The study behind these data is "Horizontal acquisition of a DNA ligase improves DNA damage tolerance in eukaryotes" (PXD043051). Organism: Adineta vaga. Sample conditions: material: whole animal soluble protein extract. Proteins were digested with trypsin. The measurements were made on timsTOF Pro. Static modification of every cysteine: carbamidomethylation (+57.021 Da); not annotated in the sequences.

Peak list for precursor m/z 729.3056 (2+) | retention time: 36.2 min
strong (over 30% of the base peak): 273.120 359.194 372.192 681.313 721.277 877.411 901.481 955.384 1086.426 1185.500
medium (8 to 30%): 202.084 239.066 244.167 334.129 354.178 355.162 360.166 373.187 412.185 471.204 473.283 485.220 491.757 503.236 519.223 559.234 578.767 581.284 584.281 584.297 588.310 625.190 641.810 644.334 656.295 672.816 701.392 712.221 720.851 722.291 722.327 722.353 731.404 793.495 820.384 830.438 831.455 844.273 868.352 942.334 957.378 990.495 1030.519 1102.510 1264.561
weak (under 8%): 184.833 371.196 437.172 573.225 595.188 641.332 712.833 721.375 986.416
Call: NSAVMSFSDCDPK (prob. 0.99)
Mods: only the fixed ones; Calculated mass: 1456.5963 Da; Precursor error: +0.3 ppm; Share of listed intensity explained: 44%; Measured neutral mass: 1456.597 Da; Order taken from the database: N1-S2, S8-D9, P12-K13
Fragment annotation:
b2: 202.084
y2: 244.167
b3: 273.120
b4-H2O: 354.178
b4-NH3: 355.162
y3: 359.194
b4: 372.192
b5-H2O: 485.220
b5: 503.236
y4: 519.223
b6-NH3: 573.225
y6: 721.277
y7: 868.352
y8: 955.384
y9: 1086.426
y10: 1185.500